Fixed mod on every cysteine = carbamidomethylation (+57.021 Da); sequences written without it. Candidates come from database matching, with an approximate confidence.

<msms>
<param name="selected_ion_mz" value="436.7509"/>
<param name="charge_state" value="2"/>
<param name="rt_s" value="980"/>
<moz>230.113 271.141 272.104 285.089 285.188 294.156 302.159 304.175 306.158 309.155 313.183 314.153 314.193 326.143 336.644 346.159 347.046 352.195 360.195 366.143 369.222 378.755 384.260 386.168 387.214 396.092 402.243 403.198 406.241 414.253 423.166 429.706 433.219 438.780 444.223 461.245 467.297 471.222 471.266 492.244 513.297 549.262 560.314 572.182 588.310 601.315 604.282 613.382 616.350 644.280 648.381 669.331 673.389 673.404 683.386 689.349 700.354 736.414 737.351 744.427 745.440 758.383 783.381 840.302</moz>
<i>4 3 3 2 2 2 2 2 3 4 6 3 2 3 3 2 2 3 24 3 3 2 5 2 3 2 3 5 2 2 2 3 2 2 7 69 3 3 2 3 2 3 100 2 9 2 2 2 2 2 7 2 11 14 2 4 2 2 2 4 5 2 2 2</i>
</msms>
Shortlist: {"GAALVTGAGR": "very strong"}
PTMs: none | Molecular formula: C36H65N13O12 | Monoisotopic mass: 871.4876 Da | Cleavages seen: 5 of 9 | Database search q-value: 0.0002 | Protein match: SDR pteridine reductase (CCNA_00422, A0A0H3C5D6) | Protein positions: 5-14
Peak labels:
230.113 internal TGA
285.188 a4
313.183 b4
360.195 y4
461.245 y5
513.297 b6
560.314 y6
673.389 y7
744.427 y8

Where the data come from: In terms of species, the sample is from Caulobacter vibrioides NA1000. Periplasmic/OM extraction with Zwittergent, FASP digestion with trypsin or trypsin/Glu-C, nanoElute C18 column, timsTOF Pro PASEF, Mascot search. Sample conditions: strain: NA1000; medium: PYE. Protein cleavage by trypsin. MS used: timsTOF Pro.